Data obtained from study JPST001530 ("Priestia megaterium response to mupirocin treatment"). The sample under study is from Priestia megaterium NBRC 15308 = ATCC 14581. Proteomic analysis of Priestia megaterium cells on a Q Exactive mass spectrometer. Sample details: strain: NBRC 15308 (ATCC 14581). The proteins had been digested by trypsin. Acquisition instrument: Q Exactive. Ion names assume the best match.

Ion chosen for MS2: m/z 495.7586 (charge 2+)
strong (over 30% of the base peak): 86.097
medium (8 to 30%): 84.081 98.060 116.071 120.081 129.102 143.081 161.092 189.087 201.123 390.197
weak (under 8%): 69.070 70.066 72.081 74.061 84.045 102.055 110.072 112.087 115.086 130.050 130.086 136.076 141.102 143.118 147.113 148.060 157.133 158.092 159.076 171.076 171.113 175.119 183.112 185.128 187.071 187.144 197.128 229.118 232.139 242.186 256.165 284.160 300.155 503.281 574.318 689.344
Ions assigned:
y1 +E	148.06
y4 +KGG	390.20
y5 +L	503.28
y6 +A	574.32
y7 +D	689.34
b2 +ST	189.09
y1-18	130.05
y2-18	187.07
b2-18	171.08
b3-18	284.16
a2	161.09
int AL-28	157.13
int AL	185.13
int ID-28	201.12
int ID	229.12
int LK	242.19
int IDA	300.16
T immonium	74.06
E-18 immonium	84.05
K-17 immonium	84.08
L/I immonium	86.10
E immonium	102.06
First choice: STIDALKGGE
Confidence: 0.99
Modified residues: none
Theoretical neutral mass: 989.5029 Da
Precursor mass error: -0.3 ppm
Explained intensity: 57%
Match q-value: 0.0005
Observed mass: 989.503 Da
Residues whose order the peaks leave open: S1-T2, K7-G9